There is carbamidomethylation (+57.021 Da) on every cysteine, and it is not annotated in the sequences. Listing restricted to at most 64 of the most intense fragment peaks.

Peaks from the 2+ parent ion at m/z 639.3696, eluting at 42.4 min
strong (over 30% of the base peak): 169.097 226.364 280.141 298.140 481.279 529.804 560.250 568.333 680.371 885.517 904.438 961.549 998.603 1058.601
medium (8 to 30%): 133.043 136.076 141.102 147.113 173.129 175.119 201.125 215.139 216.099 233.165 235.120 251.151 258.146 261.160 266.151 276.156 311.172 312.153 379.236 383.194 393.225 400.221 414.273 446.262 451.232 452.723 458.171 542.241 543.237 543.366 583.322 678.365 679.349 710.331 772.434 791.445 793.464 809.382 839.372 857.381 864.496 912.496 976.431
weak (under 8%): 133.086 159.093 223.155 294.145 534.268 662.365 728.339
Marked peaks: 175.119 y1 | 280.141 b3 | 393.225 b4 | 543.366 y5 | 568.333 y10++ | 772.434 y7 | 885.517 y8 | 998.603 y9
Best candidate: AAHLLNDALAIR
Estimated confidence: 99%
Modifications: none
Formula: C56H96N18O16
Monoisotopic mass: 1276.7252 Da
Error: -0.4 ppm
Bonds covered: 6 of 11
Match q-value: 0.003
Protein match: Kinesin light chain 2 (KLC2, Q9H0B6)
Neutral mass: 1276.725 Da
Peptide ends: one end was not made by the enzyme
Stretches of unproven order: N6-D7, A8-I11

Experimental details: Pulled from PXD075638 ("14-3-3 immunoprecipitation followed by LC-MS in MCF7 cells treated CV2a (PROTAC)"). Source species: Homo sapiens. Experimental condition: strain: MCF7; material: cells; extract: pan-14-3-3 immunoprecipitation. Digest: trypsin. Mass spectrometer: Orbitrap Exploris 480. Fragmentation method: HCD.